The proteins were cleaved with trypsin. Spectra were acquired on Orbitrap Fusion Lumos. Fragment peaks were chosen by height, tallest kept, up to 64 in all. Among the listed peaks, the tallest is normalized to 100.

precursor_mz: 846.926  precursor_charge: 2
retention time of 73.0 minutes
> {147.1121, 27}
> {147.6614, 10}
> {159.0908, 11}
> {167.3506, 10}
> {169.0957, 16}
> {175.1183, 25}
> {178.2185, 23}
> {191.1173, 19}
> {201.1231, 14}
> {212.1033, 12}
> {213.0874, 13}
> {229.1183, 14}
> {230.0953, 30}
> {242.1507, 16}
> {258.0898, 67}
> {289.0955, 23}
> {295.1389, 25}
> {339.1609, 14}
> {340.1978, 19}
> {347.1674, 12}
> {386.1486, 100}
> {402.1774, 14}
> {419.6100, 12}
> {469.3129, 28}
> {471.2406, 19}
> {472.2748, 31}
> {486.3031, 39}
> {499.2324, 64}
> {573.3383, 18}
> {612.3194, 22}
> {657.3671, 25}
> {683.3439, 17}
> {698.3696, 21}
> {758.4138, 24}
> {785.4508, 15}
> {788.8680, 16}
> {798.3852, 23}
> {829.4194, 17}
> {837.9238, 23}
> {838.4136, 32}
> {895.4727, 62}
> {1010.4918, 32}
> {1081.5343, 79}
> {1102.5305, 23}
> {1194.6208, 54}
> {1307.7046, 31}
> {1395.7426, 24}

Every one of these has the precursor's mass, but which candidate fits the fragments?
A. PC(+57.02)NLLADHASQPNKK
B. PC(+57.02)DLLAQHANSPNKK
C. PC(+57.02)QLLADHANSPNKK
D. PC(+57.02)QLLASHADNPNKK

The answer is C.

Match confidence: 99%
Assignments:
386.15: b3
1081.53: y10
258.09: b2
499.23: b4
895.47: y8
1194.62: y11
486.30: y4
1010.49: y9
838.41: precursor-NH3^2
1307.70: y12
230.10: a2
147.11: y1
758.41: y7
798.39: b7
289.10: int. C(+57.02)Q
837.92: precursor-H2O^2
612.32: b5
340.20: int. PNK
471.24: a4
573.34: y5
242.15: int. QL
402.18: int. C(+57.02)QL
212.10: int. PN